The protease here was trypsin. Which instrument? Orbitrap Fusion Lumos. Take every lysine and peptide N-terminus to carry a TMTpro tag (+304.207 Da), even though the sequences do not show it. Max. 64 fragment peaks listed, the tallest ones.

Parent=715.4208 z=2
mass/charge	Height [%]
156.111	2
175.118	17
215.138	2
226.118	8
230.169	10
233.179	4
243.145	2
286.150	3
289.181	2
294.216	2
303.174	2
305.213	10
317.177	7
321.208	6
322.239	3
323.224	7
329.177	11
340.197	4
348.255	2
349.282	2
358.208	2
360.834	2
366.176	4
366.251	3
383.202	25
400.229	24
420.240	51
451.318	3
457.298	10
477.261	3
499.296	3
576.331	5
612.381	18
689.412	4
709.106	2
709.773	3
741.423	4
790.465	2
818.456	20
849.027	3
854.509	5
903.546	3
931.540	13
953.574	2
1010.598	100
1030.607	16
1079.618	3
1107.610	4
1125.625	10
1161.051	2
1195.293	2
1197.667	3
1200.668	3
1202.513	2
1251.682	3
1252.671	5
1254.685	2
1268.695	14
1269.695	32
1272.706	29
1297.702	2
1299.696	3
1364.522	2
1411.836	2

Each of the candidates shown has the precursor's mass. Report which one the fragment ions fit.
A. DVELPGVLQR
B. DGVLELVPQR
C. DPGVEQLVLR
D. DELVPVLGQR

Candidate B. In terms of matched b and y ions, the counts are 4 for A, 16 for B, 3 for C and 4 for D.

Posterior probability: 99%
Annotation: 1010.598 -> y9 | 420.240 -> b1 | 383.202 -> y3-NH3 | 400.229 -> y3 | 818.456 -> b5 | 612.381 -> y5 | 175.118 -> y1 | 1030.607 -> b7 | 931.540 -> b6 | 305.213 -> whole tag | 226.118 -> int. PQ | 854.509 -> y7 | 576.331 -> b3 | 689.412 -> b4 | 741.423 -> y6 | 903.546 -> a6 | 477.261 -> b2 | 499.296 -> y4 | 286.150 -> y2-NH3 | 953.574 -> y8 | 303.174 -> y2 | 790.465 -> a5